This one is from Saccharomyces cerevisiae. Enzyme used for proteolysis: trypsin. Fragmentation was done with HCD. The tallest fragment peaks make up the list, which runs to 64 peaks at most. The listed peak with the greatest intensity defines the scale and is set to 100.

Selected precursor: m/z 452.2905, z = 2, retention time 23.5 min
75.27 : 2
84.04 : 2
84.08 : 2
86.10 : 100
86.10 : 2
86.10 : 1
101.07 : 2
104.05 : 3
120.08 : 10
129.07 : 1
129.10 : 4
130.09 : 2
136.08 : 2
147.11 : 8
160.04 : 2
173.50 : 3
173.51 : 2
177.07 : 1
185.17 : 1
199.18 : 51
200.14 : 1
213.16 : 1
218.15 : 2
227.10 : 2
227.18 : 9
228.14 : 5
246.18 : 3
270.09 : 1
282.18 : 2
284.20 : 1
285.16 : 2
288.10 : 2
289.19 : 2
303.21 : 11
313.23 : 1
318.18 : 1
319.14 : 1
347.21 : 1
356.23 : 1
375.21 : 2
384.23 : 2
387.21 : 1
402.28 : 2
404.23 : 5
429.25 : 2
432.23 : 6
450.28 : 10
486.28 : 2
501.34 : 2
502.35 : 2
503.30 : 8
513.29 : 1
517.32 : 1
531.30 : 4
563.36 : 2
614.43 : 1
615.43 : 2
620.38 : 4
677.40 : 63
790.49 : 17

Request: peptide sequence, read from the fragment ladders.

Precursor at m/z 452.2905 and 2+, hence neutral mass 902.566 Da.

Here is the y series, read from the C-terminus and starting from water plus a proton (19.018):
y1 147.11: +128.09 = K
y2 246.18: +99.07 = V
y3 303.21: +57.03 = G
y4 450.28: +147.07 = F
y5 563.36: +113.08 = L/I
y6 620.38: +57.02 = G
y7 677.40: +57.02 = G
y8 790.49: +113.09 = L/I
Going from the last y ion to the whole peptide (MH+): 113.08 = L/I

In the b series, reading runs from the N-terminus and begins at a proton (1.007):
b2 227.18: +226.17 = tentatively L/I + L/I
b3 284.20: +57.02 = G

LLGGLFGVK, calculated mass 902.559 Da, is the peptide that was matched. The ladders do not distinguish L from I.

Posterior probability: 0.99
Annotation: {"imm. K-NH3": 84.08, "imm. L/I": 86.10, "imm. F": 120.08, "y1-H2O": 129.10, "y1-NH3": 130.09, "y1": 147.11, "a2": 199.18, "b2": 227.18, "LGG internal": 228.14, "y2": 246.18, "y5^2": 282.18, "b3": 284.20, "y3": 303.21, "GLF internal": 318.18, "GGLF internal": 375.21, "y4": 450.28, "y5": 563.36, "y6": 620.38, "y7": 677.40, "y8": 790.49}